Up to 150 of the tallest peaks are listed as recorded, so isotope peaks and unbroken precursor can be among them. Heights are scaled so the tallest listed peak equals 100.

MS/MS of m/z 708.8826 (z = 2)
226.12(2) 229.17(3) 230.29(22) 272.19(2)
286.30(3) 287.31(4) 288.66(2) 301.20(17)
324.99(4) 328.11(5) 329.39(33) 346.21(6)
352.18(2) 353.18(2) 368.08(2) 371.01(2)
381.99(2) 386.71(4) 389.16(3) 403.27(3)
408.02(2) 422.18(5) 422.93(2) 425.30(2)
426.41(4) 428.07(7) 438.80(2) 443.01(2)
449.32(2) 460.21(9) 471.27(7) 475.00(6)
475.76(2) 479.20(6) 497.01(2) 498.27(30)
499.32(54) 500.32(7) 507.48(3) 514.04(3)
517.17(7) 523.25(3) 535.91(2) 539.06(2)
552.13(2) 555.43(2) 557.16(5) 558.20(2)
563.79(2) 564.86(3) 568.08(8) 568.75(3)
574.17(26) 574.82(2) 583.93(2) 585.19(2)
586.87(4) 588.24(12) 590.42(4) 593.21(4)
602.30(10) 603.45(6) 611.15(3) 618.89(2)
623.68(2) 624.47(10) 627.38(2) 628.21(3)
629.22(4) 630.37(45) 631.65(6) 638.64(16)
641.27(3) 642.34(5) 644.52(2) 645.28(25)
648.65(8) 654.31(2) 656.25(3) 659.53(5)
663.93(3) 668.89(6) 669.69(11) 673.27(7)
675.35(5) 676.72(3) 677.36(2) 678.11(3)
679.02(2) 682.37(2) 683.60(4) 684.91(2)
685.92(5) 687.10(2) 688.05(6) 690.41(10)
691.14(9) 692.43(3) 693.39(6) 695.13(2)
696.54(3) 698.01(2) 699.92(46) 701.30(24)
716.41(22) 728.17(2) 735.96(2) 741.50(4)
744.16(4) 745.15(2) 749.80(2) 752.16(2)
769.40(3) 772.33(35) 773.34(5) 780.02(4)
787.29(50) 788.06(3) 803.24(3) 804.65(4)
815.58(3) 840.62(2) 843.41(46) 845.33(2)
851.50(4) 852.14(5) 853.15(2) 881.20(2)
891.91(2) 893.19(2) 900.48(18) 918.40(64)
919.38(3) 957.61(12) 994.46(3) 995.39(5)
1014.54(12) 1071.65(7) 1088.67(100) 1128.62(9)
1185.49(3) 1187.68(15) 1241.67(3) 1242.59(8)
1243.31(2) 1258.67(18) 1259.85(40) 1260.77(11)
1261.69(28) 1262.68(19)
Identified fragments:
301.20 → a1
329.39 → b1
346.21 → y4
403.27 → y5
460.21 → y6
471.27 → a2
499.32 → b2
517.17 → y7
574.17 → y8
602.30 → a3
630.37 → b3
645.28 → y9
699.92 → precursor-H2O++
701.30 → b4
716.41 → y10
772.33 → b5
773.34 → b5 isotope
787.29 → y11
843.41 → b6
900.48 → b7
918.40 → y12
919.38 → y12 isotope
957.61 → b8
1014.54 → b9
1071.65 → b10
1088.67 → y13
1128.62 → b11
1185.49 → b12
1242.59 → b13
Candidate peptides:
1) (+229.16)-VK(+42.01)MAAAGGGGGGGR, very high, 99%
Chemical formula: C55[13C]4H102N19[15N]O18S; Explained intensity: 54%; Cleavages seen: 13 of 13; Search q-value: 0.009; From protein: Heterogeneous nuclear ribonucleoprotein L (HNRNPL, P14866); Protein positions: 33-46; Protein's organism: Homo sapiens; Neutral mass: 1415.751 Da; Cleavage: one end was not made by the enzyme

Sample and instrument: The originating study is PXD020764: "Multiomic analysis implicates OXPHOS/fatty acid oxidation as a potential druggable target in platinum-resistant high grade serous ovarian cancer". The sample under study is from Homo sapiens. Sample details: material: cells; health: high grade serous ovarian cancer; extract: acetyl-lysine peptide enrichment (acetylome); multiplexed conditions: cell line pairs (platinum-sensitive and resistant), carboplatin 8 h, 24 h or vehicle, plus bridge channel. Protein cleavage by trypsin. Fragment spectra were generated by CID and measured on Orbitrap Fusion. MS2 resolution: low (0.5 m/z tolerance).